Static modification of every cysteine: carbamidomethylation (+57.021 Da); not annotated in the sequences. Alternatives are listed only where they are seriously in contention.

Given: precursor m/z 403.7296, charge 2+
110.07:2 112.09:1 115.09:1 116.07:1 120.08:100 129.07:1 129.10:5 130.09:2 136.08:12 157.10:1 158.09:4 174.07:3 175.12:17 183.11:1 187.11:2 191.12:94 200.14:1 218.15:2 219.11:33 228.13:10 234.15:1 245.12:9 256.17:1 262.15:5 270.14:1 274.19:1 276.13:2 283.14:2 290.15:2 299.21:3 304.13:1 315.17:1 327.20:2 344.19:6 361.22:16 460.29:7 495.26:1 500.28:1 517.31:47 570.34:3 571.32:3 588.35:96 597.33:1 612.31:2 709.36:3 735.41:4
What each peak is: 175.12 = y1 +R | 262.15 = y2 +S | 361.22 = y3 +V | 460.29 = y4 +V | 517.31 = y5 +G | 588.35 = y6 +A | 735.41 = y7 +F | 219.11 = b2 +AF | 290.15 = b3 +A | 158.09 = y1-NH3 | 245.12 = y2-NH3 | 344.19 = y3-NH3 | 500.28 = y5-NH3 | 570.34 = y6-H2O | 571.32 = y6-NH3 | 191.12 = a2 | 129.07 = AG internal | 129.10 = GV-CO internal | 157.10 = GV internal | 187.11 = VS internal | 228.13 = AGV internal | 256.17 = GVV internal | 276.13 = FAG internal | 327.20 = AGVV internal | 112.09 = imm. R-NH3 | 120.08 = imm. F
Candidate: AFAGVVSR [near certain, 99%]
Formula: C36H59N11O10 | Calculated monoisotopic mass: 805.4446 Da | Error: +0.0 ppm | Matched intensity: 92% | Cleavages seen: 7 of 7 | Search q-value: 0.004

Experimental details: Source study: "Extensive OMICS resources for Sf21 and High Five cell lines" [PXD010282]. Organisms in this study: Spodoptera frugiperda and Trichoplusia ni. Recorded for this sample: strain: Sf21; material: cells; extract: tryptic peptides, high pH reversed-phase prefractionated; method: MaxQuant Andromeda peak list, HCD FTMS. The proteins had been digested by trypsin. Fragment m/z values are singly charged equivalents where a charge could be assigned, and as recorded otherwise.